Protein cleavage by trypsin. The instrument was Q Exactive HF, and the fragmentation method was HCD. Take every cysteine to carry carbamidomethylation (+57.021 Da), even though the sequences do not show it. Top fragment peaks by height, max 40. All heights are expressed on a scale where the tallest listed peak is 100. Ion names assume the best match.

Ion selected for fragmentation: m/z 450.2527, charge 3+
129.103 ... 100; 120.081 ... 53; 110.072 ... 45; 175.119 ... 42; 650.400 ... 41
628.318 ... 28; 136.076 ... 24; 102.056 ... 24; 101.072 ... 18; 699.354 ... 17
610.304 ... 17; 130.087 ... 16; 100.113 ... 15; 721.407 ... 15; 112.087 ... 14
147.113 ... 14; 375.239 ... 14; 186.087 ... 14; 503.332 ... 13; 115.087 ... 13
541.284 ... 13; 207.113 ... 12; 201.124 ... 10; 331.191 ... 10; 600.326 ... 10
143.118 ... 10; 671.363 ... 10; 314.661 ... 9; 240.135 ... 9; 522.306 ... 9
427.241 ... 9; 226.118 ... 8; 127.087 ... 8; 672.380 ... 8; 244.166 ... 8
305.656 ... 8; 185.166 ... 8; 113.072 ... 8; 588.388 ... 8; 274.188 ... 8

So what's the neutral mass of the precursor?
Take the m/z, subtract 1.00728, multiply what remains by 3, and you get 1347.736 Da.

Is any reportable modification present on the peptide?
None.

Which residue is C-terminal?
It is lysine (K).

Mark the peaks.
- 147.113: y1
- 503.332: y4
- 650.400: y5
- 427.241: b4
- 541.284: b5
- 628.318: b6
- 314.661: b6++
- 699.354: b7
- 129.103: y1-H2O
- 130.087: y1-NH3
- 610.304: b6-H2O
- 305.656: b6-H2O++
- 671.363: a7
- 112.087: immonium R-NH3
- 120.081: immonium F

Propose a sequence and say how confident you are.
NRGVNSAFTVRK
Probability correct: 99%